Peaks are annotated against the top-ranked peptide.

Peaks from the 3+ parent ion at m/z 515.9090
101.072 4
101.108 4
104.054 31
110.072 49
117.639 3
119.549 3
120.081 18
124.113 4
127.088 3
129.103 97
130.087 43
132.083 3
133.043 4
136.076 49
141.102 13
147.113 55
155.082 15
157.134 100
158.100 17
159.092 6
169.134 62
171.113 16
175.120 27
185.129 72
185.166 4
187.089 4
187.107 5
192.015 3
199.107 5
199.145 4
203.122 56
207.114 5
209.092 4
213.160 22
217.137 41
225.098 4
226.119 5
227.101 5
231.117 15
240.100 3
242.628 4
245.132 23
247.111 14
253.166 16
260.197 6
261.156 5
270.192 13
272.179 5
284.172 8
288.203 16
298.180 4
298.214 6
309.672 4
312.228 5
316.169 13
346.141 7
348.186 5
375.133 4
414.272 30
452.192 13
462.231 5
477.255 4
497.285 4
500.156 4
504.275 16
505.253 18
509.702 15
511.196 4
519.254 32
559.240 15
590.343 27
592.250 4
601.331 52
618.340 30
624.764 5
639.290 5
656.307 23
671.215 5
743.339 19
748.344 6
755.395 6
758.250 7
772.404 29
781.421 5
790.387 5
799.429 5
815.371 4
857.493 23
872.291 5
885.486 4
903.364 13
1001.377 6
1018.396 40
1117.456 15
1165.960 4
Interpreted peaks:
mz,ion
147.11,y1
261.16,y2
348.19,y3
462.23,y4
519.25,y5
656.31,y6
743.34,y7
903.36,y8
452.19,y8^2
1018.40,y9
509.70,y9^2
1117.46,y10
559.24,y10^2
624.76,y11^2
185.13,b2
298.21,b3
129.10,y1-H2O
130.09,y1-NH3
639.29,y6-NH3
1001.38,y9-NH3
157.13,a2
316.17,AIM internal
346.14,MVD internal
375.13,VDC[Carbamidomethyl] internal
500.16,DC[Carbamidomethyl]SH internal
101.11,Imm-K
104.05,Imm-M
110.07,Imm-H
133.04,Imm-C(cam)
Putative IDs: {"LAIMVDC[Carbamidomethyl]SHGNSNK": "99%"}
PTMs: carbamidomethylation on C7
Formula: C62H104N20O22S2
Calculated mass: 1544.7075 Da
Mass error: -1.5 ppm
Matched intensity: 45%
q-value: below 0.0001
From protein: Phospho-2-dehydro-3-deoxyheptonate aldolase (aro-6, Q7S715)
Protein positions: 267-280

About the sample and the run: The sample was taken from Neurospora crassa. Experimental condition: strain: FGSC 2489; genotype: wild type; medium: Vogel's salts, pre-grown on 2% sucrose; treatment: cellobiose; dose: 0.5%; time: 2 minute. Digestion enzyme: trypsin. What were the spectra measured on? Q Exactive.